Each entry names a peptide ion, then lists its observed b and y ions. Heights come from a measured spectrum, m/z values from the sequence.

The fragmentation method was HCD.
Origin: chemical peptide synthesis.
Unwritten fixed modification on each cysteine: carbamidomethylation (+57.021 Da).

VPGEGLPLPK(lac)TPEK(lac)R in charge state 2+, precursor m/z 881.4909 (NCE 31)
175.119/0.21 "y1"
197.128/0.07 "b2"
254.150/0.06 "b3"
375.235/0.09 "y2"
383.193/0.06 "b4"
440.214/0.10 "b5"
500.277/0.19 "y7²⁺"
504.278/0.01 "y3"
553.298/0.36 "b6"
581.329/0.01 "b11²⁺"
601.330/0.21 "y4"
605.346/0.03 "y9²⁺"
650.351/0.03 "b7"
661.888/0.01 "y10²⁺"
702.378/0.09 "y5"
763.435/0.06 "b8"
783.430/0.04 "y13²⁺"
831.957/0.15 "y14²⁺"
860.488/0.02 "b9"
999.547/0.56 "y7"
1060.604/0.01 "b10"
1112.631/0.06 "y8"
1209.684/1.00 "y9"
1322.768/0.03 "y10"
1379.789/0.08 "y11"
1387.747/0.01 "b13"
1565.853/0.04 "y13"

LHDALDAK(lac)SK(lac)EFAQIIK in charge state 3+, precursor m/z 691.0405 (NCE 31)
147.113/0.99 "y1"
187.144/0.12 "y3²⁺"
219.111/0.07 "b4²⁺"
251.150/0.51 "b2"
260.197/0.42 "y2"
360.226/0.02 "y6²⁺"
366.177/0.13 "b3"
373.281/0.23 "y3"
437.214/0.17 "b4"
468.743/0.07 "b8²⁺"
501.340/0.18 "y4"
524.805/0.08 "y8²⁺"
550.298/0.33 "b5"
572.377/0.32 "y5"
612.317/0.18 "b10²⁺"
665.325/0.52 "b6"
668.380/0.28 "y10²⁺"
719.445/0.54 "y6"
736.362/1.00 "b7"
848.488/0.64 "y7"
849.920/0.12 "b14²⁺"
906.462/0.14 "b15²⁺"
936.479/0.41 "b8"
979.515/0.04 "y16²⁺"
1023.511/0.12 "b9"
1048.604/0.16 "y8"
1135.636/0.55 "y9"
1406.789/0.01 "y11"
1499.738/0.05 "b12"

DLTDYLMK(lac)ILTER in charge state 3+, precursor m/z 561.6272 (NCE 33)
175.119/0.27 "y1"
229.118/0.28 "b2"
259.650/0.01 "y4²⁺"
304.162/0.11 "y2"
330.166/0.05 "b3"
405.209/0.54 "y3"
416.250/0.04 "y6²⁺"
445.193/0.08 "b4"
481.771/0.03 "y7²⁺"
518.293/1.00 "y4"
538.313/0.01 "y8²⁺"
608.256/0.15 "b5"
631.377/0.89 "y5"
721.340/0.12 "b6"
831.493/0.52 "y6"
852.381/0.07 "b7"
962.534/0.43 "y7"
1052.497/0.02 "b8"
1075.618/0.17 "y8"
1238.681/0.05 "y9"
1353.708/0.01 "y10"

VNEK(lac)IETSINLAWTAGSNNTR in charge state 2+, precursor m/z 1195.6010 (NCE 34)
175.119/0.30 "y1"
214.119/0.15 "b2"
276.167/0.11 "y2"
343.161/0.32 "b3"
390.210/0.07 "y3"
504.252/0.10 "y4"
543.277/0.55 "b4"
591.284/0.11 "y5"
648.306/0.58 "y6"
656.361/0.17 "b5"
719.343/0.52 "y7"
820.391/0.81 "y8"
1006.470/1.00 "y9"
1077.507/0.86 "y10"
1190.591/0.33 "y11"
1304.634/0.89 "y12"
1417.718/0.36 "y13"
1504.750/0.54 "y14"
1605.798/0.48 "y15"
1734.841/0.68 "y16"
1847.925/0.21 "y17"

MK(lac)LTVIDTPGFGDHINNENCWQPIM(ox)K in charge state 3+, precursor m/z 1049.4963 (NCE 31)
147.113/0.05 "y1"
294.148/0.11 "y2"
332.164/1.00 "b2"
407.232/0.02 "y3"
445.248/0.48 "b3"
504.285/0.45 "y4"
546.296/0.10 "b4"
632.344/0.03 "y5"
645.364/0.07 "b5"
758.448/0.02 "b6"
792.890/0.01 "b14²⁺"
873.475/0.01 "b7"
936.412/0.01 "y15²⁺"
978.454/0.01 "y7"
1027.996/0.01 "b18²⁺"
1038.457/0.01 "y17²⁺"
1086.983/0.01 "y18²⁺"
1092.496/0.01 "y8"
1137.507/0.01 "y19²⁺"
1221.539/0.02 "y9"
1251.562/0.01 "y21²⁺"
1258.073/0.01 "b21²⁺"
1301.097/0.01 "y22²⁺"
1322.102/0.02 "b22²⁺"
1332.687/0.01 "b12"
1351.620/0.01 "y23²⁺"
1370.628/0.01 "b23²⁺"
1408.163/0.01 "y24²⁺"
1584.773/0.01 "b14"

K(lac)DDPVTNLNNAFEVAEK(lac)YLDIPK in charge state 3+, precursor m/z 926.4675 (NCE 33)
147.113/0.29 "y1"
244.166/1.00 "y2"
316.150/0.18 "b2"
357.250/0.18 "y3"
431.177/0.31 "b3"
472.277/0.17 "y4"
528.230/0.05 "b4"
585.361/0.09 "y5"
592.283/0.19 "b10²⁺"
627.298/0.24 "b5"
627.802/0.24 "b11²⁺"
728.346/0.08 "b6"
748.424/0.19 "y6"
842.389/0.13 "b7"
948.540/0.15 "y7"
955.473/0.16 "b8"
1069.516/0.05 "b9"
1077.583/0.12 "y8"
1148.620/0.21 "y9"
1247.688/0.07 "y10"
1254.596/0.08 "b11"
1376.731/0.10 "y11"
1523.799/0.07 "y12"

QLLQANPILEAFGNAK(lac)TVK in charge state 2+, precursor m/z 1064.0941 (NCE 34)
147.113/0.17 "y1"
242.150/1.00 "b2"
246.181/0.06 "y2"
347.229/0.15 "y3"
355.234/0.48 "b3"
483.293/0.07 "b4"
504.280/0.04 "y9²⁺"
547.345/0.19 "y4"
554.330/0.08 "b5"
618.382/0.15 "y5"
668.373/0.04 "b6"
732.425/0.09 "y6"
789.446/0.36 "y7"
936.515/0.30 "y8"
1007.552/0.38 "y9"
1136.595/0.31 "y10"
1249.679/0.33 "y11"
1362.763/0.07 "y12"
1459.816/0.76 "y13"
1573.858/0.17 "y14"
1644.896/0.12 "y15"

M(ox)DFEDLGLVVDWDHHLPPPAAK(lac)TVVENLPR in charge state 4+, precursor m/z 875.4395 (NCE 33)
175.119/0.62 "y1"
263.070/0.45 "b2"
272.172/0.27 "y2"
385.256/0.13 "y3"
410.138/0.17 "b3"
499.299/0.42 "y4"
628.341/0.46 "y5"
635.362/0.11 "y11²⁺"
654.208/0.11 "b5"
727.410/1.00 "y6"
732.414/0.16 "y13²⁺"
780.941/0.26 "y14²⁺"
826.478/0.51 "y7"
927.526/0.95 "y8"
1127.642/0.14 "y9"
1198.679/0.16 "y10"

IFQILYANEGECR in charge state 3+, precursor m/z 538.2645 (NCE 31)
168.078/0.01 "y2²⁺"
175.119/0.62 "y1"
261.160/0.16 "b2"
335.150/0.22 "y2"
389.218/1.00 "b3"
464.192/0.07 "y3"
499.703/0.05 "y8²⁺"
502.302/0.27 "b4"
521.214/0.85 "y4"
615.386/0.05 "b5"
650.256/0.25 "y5"
764.299/0.29 "y6"
778.450/0.14 "b6"
835.336/0.18 "y7"
849.487/0.02 "b7"
998.400/0.04 "y8"
1111.484/0.12 "y9"
1352.626/0.01 "y11"

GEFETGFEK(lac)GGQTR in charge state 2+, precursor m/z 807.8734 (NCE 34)
175.119/1.00 "y1"
187.071/0.17 "b2"
334.140/0.11 "b3"
424.217/0.14 "y7²⁺"
518.268/0.23 "y5"
718.384/0.29 "y6"
847.427/0.21 "y7"
994.495/0.22 "y8"
1051.517/0.41 "y9"
1152.564/0.20 "y10"
1281.607/0.11 "y11"

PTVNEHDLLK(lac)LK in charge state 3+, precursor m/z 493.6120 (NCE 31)
147.113/1.00 "y1"
199.108/0.49 "b2"
260.197/0.47 "y2"
339.664/0.36 "b6²⁺"
397.177/0.88 "b7²⁺"
401.258/0.04 "y6²⁺"
453.719/0.04 "b8²⁺"
460.313/0.63 "y3"
469.787/0.46 "y7²⁺"
510.261/0.10 "b9²⁺"
534.308/0.38 "y8²⁺"
541.262/0.90 "b5"
573.397/0.50 "y4"
591.330/0.60 "y9²⁺"
610.320/0.03 "b10²⁺"
640.864/0.51 "y10²⁺"
666.862/0.03 "b11²⁺"
678.321/0.03 "b6"
686.481/0.32 "y5"
691.388/0.82 "y11²⁺"
793.348/0.10 "b7"
801.508/0.70 "y6"
906.432/0.03 "b8"
938.567/0.21 "y7"
1019.516/0.07 "b9"
1067.609/0.03 "y8"
1181.652/0.04 "y9"

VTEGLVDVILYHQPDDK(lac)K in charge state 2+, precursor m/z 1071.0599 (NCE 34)
147.113/0.07 "y1"
201.123/0.29 "b2"
347.229/0.55 "y2"
387.187/0.21 "b4"
462.256/0.11 "y3"
500.271/0.23 "b5"
577.283/0.07 "y4"
674.336/1.00 "y5"
714.367/0.26 "b7"
714.380/0.26 "y11²⁺"
939.453/0.28 "y7"
1102.516/0.19 "y8"
1215.600/0.21 "y9"
1328.684/0.14 "y10"
1339.726/0.05 "b12"
1542.780/0.11 "y12"

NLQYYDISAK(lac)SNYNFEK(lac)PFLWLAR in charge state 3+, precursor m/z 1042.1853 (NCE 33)
175.119/0.46 "y1"
228.134/0.27 "b2"
246.156/0.20 "y2"
356.193/0.32 "b3"
359.240/0.21 "y3"
545.319/0.20 "y4"
902.525/1.00 "y7"
1102.641/0.25 "y8"
1231.683/0.31 "y9"
1378.752/0.17 "y10"